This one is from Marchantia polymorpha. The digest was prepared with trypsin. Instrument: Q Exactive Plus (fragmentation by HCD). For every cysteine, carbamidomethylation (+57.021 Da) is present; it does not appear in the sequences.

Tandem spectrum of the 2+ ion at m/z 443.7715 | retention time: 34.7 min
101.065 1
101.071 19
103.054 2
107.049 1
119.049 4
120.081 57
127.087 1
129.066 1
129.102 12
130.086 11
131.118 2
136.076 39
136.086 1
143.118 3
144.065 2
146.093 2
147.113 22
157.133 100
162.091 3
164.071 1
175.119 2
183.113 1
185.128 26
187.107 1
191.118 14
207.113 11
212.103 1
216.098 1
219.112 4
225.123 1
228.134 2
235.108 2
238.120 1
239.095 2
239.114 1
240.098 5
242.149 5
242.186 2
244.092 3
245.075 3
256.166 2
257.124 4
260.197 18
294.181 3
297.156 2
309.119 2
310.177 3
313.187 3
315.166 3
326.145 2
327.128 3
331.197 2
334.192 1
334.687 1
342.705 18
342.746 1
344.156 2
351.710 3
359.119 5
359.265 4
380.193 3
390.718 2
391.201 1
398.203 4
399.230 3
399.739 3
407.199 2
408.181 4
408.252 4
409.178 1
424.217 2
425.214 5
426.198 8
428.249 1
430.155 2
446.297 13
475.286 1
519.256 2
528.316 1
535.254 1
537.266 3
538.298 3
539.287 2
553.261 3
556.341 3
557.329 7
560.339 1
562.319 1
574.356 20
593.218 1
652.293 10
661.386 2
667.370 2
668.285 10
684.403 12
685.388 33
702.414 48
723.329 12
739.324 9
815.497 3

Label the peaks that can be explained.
{"imm Q": 101.071, "y1-H2O": 129.102, "y1-NH3": 130.086, "y1": 147.113, "a2": 157.133, "b2": 185.128, "internal SV": 187.107, "internal QS": 216.098, "internal LQ": 242.149, "y2-H2O": 242.186, "internal QQ": 257.124, "y2": 260.197, "internal QSV-H2O": 297.156, "b3": 313.187, "internal QSV": 315.166, "internal QQS-H2O": 326.145, "y6-H2O++": 342.705, "internal QQS": 344.156, "y6++": 351.710, "y3": 359.265, "y7-NH3++": 399.739, "y7++": 408.252, "b4-NH3": 424.217, "internal QSVL": 428.249, "y4": 446.297, "y5-H2O": 556.341, "y5-NH3": 557.329, "y5": 574.356, "y6-H2O": 684.403, "y6-NH3": 685.388, "y6": 702.414, "y7": 815.497}

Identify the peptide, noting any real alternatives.
ALQQSVLK (99%)

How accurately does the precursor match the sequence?
+0.1 ppm, based on a calculated m/z of 443.7715.